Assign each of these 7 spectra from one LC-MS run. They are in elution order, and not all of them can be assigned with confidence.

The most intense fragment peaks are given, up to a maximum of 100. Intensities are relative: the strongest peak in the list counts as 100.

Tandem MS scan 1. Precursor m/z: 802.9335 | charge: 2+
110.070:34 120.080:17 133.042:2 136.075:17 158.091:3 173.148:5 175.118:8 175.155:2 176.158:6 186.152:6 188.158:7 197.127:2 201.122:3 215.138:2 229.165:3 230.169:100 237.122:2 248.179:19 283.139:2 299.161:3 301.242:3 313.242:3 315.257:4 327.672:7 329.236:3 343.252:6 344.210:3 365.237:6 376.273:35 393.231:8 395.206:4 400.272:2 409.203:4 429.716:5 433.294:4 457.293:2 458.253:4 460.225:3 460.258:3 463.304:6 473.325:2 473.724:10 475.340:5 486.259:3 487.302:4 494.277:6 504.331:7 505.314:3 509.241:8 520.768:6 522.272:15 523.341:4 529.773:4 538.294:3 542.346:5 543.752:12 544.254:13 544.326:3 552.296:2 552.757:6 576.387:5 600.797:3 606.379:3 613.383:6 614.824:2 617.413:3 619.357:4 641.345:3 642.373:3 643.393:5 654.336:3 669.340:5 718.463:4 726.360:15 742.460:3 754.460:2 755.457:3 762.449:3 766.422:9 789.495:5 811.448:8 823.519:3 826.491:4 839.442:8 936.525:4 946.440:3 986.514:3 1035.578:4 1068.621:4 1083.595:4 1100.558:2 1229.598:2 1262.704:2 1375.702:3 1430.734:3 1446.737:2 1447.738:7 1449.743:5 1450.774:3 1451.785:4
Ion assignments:
376.27,y(1)
505.31,y(2)
619.36,y(3)
766.42,y(4)
936.53,y(6)
1083.60,y(7)
393.23,b(1)
522.27,b(2)
669.34,b(3)
726.36,b(4)
839.44,b(5)
986.51,b(6)
1100.56,b(7)
1229.60,b(8)
487.30,y(2)-H2O
460.26,y(6)-NH3 2+
365.24,a(1)
494.28,a(2)
641.35,a(3)
811.45,a(5)
120.08,imm(F)
136.08,imm(Y)
230.17,cleaved tag
Proposed peptide: (+229.16)-YEFGIFNQ(+0.98)K(+229.16)
ID confidence: 90%
Could also be: (+229.16)-YEFGIFN(+0.98)QK(+229.16), probability 10%
Localization is not certain.
Bonds covered: 8 of 8
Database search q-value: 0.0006

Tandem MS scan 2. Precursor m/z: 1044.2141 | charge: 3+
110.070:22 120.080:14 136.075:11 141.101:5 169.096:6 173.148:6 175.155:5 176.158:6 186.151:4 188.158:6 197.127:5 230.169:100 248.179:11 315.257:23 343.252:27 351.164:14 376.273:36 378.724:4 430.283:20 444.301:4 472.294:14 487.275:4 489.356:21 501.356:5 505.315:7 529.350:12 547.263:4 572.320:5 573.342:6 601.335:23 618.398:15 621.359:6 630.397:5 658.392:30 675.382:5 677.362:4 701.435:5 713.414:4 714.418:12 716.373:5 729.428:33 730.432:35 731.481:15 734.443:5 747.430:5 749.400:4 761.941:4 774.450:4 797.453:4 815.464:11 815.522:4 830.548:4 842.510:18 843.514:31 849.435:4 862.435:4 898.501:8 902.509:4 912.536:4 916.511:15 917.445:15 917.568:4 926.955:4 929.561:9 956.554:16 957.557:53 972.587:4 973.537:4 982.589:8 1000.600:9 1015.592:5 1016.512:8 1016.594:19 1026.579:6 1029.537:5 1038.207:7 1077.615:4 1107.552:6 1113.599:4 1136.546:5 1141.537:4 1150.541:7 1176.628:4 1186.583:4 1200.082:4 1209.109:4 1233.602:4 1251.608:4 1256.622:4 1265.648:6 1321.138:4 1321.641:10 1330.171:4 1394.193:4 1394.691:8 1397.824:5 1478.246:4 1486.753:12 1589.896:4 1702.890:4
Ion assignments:
376.27,y(1)
489.36,y(2)
618.40,y(3)
731.48,y(4)
830.55,y(5)
1077.62,y(7)
1107.55,y(16) 2+
1394.19,y(21) 2+
343.25,b(1)
472.29,b(2)
601.34,b(3)
714.42,b(4)
815.46,b(5)
916.51,b(6)
1176.63,b(8)
862.44,b(12) 2+
926.96,b(13) 2+
1150.54,b(17) 2+
1200.08,b(18) 2+
1256.62,b(19) 2+
1321.14,b(20) 2+
797.45,b(5)-H2O
898.50,b(6)-H2O
1141.54,b(17)-H2O 2+
315.26,a(1)
444.30,a(2)
573.34,a(3)
1038.21,prec-NH3 3+
120.08,imm(F)
136.08,imm(Y)
230.17,cleaved tag
1321.64,b(20) 2+ 13C
1394.69,y(21) 2+ 13C
Proposed peptide: (+229.16)-IEELTTPYFRDEELSC(+57.02)SVLELK(+229.16) isolated at M+1
ID confidence: 99%
Bonds covered: 15 of 21
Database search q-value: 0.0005

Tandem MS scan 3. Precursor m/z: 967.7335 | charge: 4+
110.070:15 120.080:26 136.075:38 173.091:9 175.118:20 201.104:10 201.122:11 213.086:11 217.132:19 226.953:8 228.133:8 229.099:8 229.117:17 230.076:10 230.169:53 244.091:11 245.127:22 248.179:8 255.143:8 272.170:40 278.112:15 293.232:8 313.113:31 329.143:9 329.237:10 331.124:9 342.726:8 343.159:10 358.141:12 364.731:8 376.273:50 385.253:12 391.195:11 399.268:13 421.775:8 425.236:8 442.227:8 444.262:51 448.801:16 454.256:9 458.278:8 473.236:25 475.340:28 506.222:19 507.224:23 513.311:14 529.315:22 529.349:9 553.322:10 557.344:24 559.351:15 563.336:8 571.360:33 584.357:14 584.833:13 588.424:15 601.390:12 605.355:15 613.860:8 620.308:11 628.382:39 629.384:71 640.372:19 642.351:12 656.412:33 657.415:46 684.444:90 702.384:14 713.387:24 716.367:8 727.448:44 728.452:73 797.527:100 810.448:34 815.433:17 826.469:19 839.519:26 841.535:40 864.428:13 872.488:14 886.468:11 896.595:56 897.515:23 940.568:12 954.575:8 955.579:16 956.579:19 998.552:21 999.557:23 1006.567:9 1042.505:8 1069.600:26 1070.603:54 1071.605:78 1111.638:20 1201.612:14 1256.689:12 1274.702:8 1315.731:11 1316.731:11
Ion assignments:
175.12,y(1)
272.17,y(2)
385.25,y(3)
513.31,y(4)
642.35,y(5)
713.39,y(6)
826.47,y(7)
897.52,y(8)
998.55,y(9)
1111.64,y(10)
1274.70,y(11)
458.28,b(2)
571.36,b(3)
684.44,b(4)
797.53,b(5)
896.60,b(6)
255.14,y(2)-NH3
1256.69,y(11)-H2O
313.11,NDT-H2O internal
329.14,VND internal
331.12,NDT internal
442.23,LVND internal
136.08,imm(Y)
230.17,cleaved tag
999.56,y(9) 13C
Proposed peptide: (+229.16)-DLILLVNDTAAVAYDPM(+15.99)ENEC(+57.02)YLTALAEQIPR isolated at M+1
ID confidence: 70%
Could also be: (+229.16)-DLILLVNDTAAVAYDP(+15.99)MENEC(+57.02)YLTALAEQIPR isolated at M+1, probability 25%
Localization is not certain.

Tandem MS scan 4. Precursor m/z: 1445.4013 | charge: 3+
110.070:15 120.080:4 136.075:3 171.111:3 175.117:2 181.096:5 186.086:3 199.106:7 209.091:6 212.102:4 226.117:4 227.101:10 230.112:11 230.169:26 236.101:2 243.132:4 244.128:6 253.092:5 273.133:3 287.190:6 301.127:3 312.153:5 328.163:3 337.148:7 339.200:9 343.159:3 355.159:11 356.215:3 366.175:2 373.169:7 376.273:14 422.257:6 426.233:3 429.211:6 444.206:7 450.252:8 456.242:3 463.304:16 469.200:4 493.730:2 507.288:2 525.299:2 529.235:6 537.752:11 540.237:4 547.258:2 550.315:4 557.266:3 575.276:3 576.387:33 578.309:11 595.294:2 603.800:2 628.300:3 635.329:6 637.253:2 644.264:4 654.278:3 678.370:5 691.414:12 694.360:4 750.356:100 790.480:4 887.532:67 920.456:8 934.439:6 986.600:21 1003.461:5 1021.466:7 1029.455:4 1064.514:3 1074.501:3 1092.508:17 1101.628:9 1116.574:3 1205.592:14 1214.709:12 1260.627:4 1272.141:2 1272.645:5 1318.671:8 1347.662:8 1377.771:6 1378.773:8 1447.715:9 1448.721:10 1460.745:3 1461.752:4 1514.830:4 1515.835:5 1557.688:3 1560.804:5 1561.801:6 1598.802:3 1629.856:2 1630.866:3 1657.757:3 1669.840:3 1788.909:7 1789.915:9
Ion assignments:
376.27,y(1)
463.30,y(2)
576.39,y(3)
691.41,y(4)
790.48,y(5)
887.53,y(6)
986.60,y(7)
1101.63,y(8)
1214.71,y(9)
1377.77,y(10)
1514.83,y(11)
1629.86,y(12)
1272.14,y(20) 2+
287.19,b(1)
450.25,b(2)
578.31,b(3)
635.33,b(4)
750.36,b(5)
934.44,b(7)
1021.47,b(8)
1092.51,b(9)
1205.59,b(10)
1318.67,b(11)
1447.72,b(12)
1560.80,b(13)
1788.91,b(15)
1003.46,b(8)-H2O
1074.50,b(9)-H2O
422.26,a(2)
550.32,a(3)
1064.51,a(9)
186.09,QG internal
199.11,PE-CO internal
209.09,PE-H2O internal
227.10,PE internal
243.13,LE internal
253.09,DH internal
273.13,HY-CO internal
301.13,HY internal
312.15,DVP internal
337.15,PEQ-H2O internal
343.16,PSSA internal
355.16,PEQ internal
356.22,LLE internal
366.18,LDH internal
456.24,PSSAL internal
469.20,PEQN internal
529.24,LDHY internal
540.24,PEQNA internal
654.28,PEQNAN internal
110.07,imm(H)
120.08,imm(F)
136.08,imm(Y)
230.17,cleaved tag
1272.65,y(20) 2+ 13C
1378.77,y(10) 13C
1448.72,b(12) 13C
1515.84,y(11) 13C
1561.80,b(13) 13C
1630.87,y(12) 13C
1789.92,b(15) 13C
Proposed peptide: (+229.16)-GYQGDPSSALLELLDPEQNANFLDHYLDVPVDLSK(+229.16) isolated at M+3
ID confidence: 95%
Bonds covered: 25 of 34
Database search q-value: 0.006

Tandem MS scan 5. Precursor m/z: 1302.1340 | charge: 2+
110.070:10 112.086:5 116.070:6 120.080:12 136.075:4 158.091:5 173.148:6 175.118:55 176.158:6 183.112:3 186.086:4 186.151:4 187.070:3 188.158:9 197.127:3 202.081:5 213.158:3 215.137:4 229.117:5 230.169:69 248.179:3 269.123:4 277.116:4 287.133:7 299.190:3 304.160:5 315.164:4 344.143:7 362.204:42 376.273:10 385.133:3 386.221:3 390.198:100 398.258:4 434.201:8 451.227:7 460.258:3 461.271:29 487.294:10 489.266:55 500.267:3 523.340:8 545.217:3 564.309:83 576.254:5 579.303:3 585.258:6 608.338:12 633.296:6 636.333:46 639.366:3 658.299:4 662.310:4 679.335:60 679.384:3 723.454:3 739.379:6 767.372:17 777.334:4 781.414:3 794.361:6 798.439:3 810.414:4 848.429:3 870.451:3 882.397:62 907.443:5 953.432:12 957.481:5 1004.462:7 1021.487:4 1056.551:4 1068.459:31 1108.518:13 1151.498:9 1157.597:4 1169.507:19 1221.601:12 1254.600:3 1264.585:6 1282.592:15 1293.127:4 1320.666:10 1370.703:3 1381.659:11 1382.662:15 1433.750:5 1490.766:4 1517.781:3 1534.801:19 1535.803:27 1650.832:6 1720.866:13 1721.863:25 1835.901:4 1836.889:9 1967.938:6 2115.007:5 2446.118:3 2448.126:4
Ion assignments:
175.12,y(1)
304.16,y(2)
451.23,y(3)
564.31,y(4)
679.34,y(5)
794.36,y(6)
907.44,y(7)
1021.49,y(8)
1108.52,y(9)
1221.60,y(10)
1320.67,y(11)
1433.75,y(12)
1534.80,y(13)
1720.87,y(15)
1835.90,y(16)
390.20,b(1)
489.27,b(2)
636.33,b(3)
767.37,b(4)
882.40,b(5)
953.43,b(6)
1068.46,b(7)
1169.51,b(8)
1282.59,b(9)
1381.66,b(10)
158.09,y(1)-NH3
287.13,y(2)-NH3
434.20,y(3)-NH3
662.31,y(5)-NH3
777.33,y(6)-NH3
1004.46,y(8)-NH3
1517.78,y(13)-NH3
1151.50,b(8)-H2O
1264.59,b(9)-H2O
362.20,a(1)
461.27,a(2)
608.34,a(3)
739.38,a(4)
1254.60,a(9)
1293.13,prec-NH3 2+
187.07,DA internal
197.13,TL-H2O internal
202.08,SN internal
213.16,LV internal
215.14,TL internal
229.12,ID internal
277.12,FE internal
315.16,LSN internal
344.14,IDD internal
112.09,imm(R-NH3)
120.08,imm(F)
230.17,cleaved tag
1382.66,b(10) 13C
1535.80,y(13) 13C
1721.86,y(15) 13C
1836.89,y(16) 13C
Proposed peptide: (+229.16)-C(+57.02)VFMDADTLVLSNIDDLFER isolated at M+1
ID confidence: 99%
Bonds covered: 19 of 19
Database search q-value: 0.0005

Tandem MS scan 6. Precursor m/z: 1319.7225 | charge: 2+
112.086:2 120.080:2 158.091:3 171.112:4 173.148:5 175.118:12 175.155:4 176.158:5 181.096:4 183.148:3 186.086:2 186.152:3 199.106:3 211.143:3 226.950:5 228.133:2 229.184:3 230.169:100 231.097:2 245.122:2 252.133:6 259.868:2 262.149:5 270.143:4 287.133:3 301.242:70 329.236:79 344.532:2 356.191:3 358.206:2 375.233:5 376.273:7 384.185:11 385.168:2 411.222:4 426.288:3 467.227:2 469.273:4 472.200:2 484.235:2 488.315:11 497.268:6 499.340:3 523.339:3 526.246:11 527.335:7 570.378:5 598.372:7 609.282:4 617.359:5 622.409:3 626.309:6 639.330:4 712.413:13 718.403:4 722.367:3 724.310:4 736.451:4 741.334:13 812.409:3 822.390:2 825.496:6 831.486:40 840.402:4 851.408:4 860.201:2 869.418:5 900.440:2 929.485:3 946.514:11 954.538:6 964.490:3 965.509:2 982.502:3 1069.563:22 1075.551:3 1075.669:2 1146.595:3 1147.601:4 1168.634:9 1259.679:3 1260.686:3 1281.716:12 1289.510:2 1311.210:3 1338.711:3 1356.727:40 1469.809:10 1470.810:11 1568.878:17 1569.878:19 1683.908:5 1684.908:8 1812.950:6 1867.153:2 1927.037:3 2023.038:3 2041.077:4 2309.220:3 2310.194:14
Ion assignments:
175.12,y(1)
262.15,y(2)
375.23,y(3)
488.32,y(4)
617.36,y(5)
718.40,y(6)
831.49,y(7)
946.51,y(8)
1075.55,y(9)
1146.60,y(10)
1259.68,y(11)
1356.73,y(12)
1469.81,y(13)
1568.88,y(14)
1683.91,y(15)
1812.95,y(16)
2309.22,y(21)
329.24,b(1)
426.29,b(2)
527.34,b(3)
598.37,b(4)
712.41,b(5)
825.50,b(6)
954.54,b(7)
1069.56,b(8)
1168.63,b(9)
1281.72,b(10)
158.09,y(1)-NH3
245.12,y(2)-NH3
358.21,y(3)-NH3
929.49,y(8)-NH3
1338.71,y(12)-H2O
2023.04,y(18)-NH3
301.24,a(1)
499.34,a(3)
570.38,a(4)
171.11,PT-CO internal
181.10,PT-H2O internal
183.15,LP-CO internal
186.09,AN internal
199.11,PT internal
211.14,LP internal
228.13,NL internal
231.10,TE internal
252.13,PTA-H2O internal
270.14,PTA internal
287.13,TAN internal
384.19,PTAN internal
411.22,PLAE internal
472.20,NLED internal
497.27,PTANL internal
526.25,PLAED internal
626.31,PTANLE internal
639.33,PLAEDL internal
112.09,imm(R-NH3)
230.17,cleaved tag
1147.60,y(10) 13C
1260.69,y(11) 13C
1470.81,y(13) 13C
1569.88,y(14) 13C
1684.91,y(15) 13C
Proposed peptide: (+229.16)-VPTANLEDVLPLAEDLTEILSR isolated at M+1
ID confidence: 99%
Bonds covered: 21 of 21
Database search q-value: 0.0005

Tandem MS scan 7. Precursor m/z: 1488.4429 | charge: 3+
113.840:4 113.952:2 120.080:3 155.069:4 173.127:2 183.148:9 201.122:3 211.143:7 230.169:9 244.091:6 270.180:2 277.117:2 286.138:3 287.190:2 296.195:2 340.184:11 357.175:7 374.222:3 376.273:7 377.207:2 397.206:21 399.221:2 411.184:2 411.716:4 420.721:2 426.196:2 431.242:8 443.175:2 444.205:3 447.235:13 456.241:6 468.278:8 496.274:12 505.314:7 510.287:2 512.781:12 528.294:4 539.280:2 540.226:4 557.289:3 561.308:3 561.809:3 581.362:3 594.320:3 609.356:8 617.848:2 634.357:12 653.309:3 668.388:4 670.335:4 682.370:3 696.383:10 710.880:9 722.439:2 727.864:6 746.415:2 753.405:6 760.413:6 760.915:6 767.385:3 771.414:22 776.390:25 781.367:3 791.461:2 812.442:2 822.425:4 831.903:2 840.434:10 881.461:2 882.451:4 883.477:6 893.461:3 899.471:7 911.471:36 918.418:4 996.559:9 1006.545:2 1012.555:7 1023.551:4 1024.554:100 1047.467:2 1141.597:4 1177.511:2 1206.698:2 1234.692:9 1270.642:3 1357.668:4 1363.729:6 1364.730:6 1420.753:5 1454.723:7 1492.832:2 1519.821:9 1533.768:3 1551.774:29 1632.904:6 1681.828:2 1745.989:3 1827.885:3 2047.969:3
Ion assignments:
376.27,y(1)
505.31,y(2)
634.36,y(3)
771.41,y(4)
899.47,y(5)
1012.56,y(6)
1141.60,y(7)
1270.64,y(8)
1357.67,y(9)
1454.72,y(10)
727.86,y(10) 2+
1551.77,y(11)
776.39,y(11) 2+
1827.89,y(13)
2047.97,y(15)
287.19,b(1)
374.22,b(2)
431.24,b(3)
528.29,b(4)
696.38,b(6)
753.41,b(7)
840.43,b(8)
911.47,b(9)
1024.55,b(10)
1234.69,b(12)
1363.73,b(13)
1420.75,b(14)
1519.82,b(15)
1632.90,b(16)
1745.99,b(17)
377.21,y(4)-H2O 2+
881.46,y(5)-H2O
882.45,y(5)-NH3
670.34,y(9)-H2O 2+
1533.77,y(11)-H2O
767.39,y(11)-H2O 2+
831.90,y(12)-H2O 2+
510.29,b(4)-H2O
822.43,b(8)-H2O
893.46,b(9)-H2O
1006.55,b(10)-H2O
668.39,a(6)
812.44,a(8)
883.48,a(9)
996.56,a(10)
1206.70,a(12)
173.13,LS-CO internal
183.15,LP-CO internal
201.12,LS internal
211.14,LP internal
244.09,QD internal
270.18,GVI internal
277.12,FE internal
286.14,EGV internal
340.18,PIE internal
357.18,LQD internal
397.21,PIEG internal
399.22,IEGV internal
411.18,EPPS internal
443.18,PSEE internal
444.21,SLQD internal
496.27,PIEGV internal
540.23,PPSEE internal
609.36,PIEGVI internal
653.31,PPSEEL internal
120.08,imm(F)
230.17,cleaved tag
1364.73,b(13) 13C
Proposed peptide: (+229.16)-GSGPPAGSALPIEGVILSLQDLIGYFEPPSEELQHEEK(+229.16) isolated at M+1
ID confidence: 98%
Bonds covered: 28 of 37
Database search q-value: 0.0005

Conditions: Digested with trypsin. Fragmentation type: HCD.